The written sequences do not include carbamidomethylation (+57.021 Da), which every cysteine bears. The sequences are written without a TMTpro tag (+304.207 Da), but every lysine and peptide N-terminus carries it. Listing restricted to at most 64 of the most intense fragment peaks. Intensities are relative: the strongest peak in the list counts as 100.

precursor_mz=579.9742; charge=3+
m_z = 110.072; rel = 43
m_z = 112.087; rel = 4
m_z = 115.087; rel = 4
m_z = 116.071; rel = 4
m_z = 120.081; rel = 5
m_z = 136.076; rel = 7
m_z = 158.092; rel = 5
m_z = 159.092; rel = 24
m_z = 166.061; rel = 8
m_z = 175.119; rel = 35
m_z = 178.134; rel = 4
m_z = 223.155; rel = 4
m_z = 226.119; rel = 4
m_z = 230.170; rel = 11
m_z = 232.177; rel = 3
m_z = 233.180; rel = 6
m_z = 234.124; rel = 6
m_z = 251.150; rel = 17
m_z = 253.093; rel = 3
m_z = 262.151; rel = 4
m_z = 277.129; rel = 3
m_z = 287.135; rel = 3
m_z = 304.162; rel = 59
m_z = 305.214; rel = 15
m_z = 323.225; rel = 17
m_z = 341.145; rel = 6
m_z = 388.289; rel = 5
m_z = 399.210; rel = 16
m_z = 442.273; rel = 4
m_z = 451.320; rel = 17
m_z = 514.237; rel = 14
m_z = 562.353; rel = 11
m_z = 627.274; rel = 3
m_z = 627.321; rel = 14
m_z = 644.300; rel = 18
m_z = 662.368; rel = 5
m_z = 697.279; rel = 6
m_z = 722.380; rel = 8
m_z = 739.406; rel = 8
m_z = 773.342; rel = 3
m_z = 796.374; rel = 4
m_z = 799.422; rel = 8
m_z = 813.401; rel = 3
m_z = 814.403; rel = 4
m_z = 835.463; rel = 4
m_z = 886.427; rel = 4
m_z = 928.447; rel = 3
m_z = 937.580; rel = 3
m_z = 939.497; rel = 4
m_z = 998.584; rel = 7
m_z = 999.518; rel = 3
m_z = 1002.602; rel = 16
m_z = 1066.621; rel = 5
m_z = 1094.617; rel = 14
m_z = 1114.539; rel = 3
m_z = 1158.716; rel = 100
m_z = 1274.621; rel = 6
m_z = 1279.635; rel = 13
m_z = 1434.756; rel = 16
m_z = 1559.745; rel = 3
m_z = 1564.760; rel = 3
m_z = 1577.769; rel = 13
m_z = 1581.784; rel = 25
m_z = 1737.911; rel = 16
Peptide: YRDILEPQDER (high, 99%)
Monoisotopic mass: 1736.9018 Da | Error: -0.6 ppm | Cleavages seen: 7 of 10 | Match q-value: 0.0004 | Protein match: Lipopolysaccharide-responsive and beige-like anchor protein (LOC103056291, A0A9F2REL4) | Position in protein: 582-592 | Stretches of unproven order: Y1-R2, P7-D9
Matched peaks: [(175.12, "y1+"), (304.16, "y2+"), (644.30, "y5+"), (773.34, "y6+"), (886.43, "y7+"), (999.52, "y8+"), (1114.54, "y9+"), (739.41, "b3+"), (1094.62, "b6+"), (1434.76, "b9+"), (158.09, "y1-NH3+"), (287.14, "y2-NH3+"), (627.27, "y5-NH3+"), (722.38, "b3-NH3+"), (835.46, "b4-NH3+"), (1066.62, "a6+"), (1737.91, "prec+"), (341.15, "PQD internal"), (112.09, "immonium R-NH3"), (136.08, "immonium Y"), (305.21, "tag ion")]

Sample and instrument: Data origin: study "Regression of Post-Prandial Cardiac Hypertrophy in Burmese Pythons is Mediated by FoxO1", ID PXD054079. The sample derives from Python bivittatus. Sample conditions: material: heart ventricle tissue; mixed: pooled feeding timepoints (TMT multiplex). For digestion, trypsin was used. MS instrument: Q Exactive HF-X. Where isotope peaks gave a fragment's charge, it was converted to its singly charged m/z.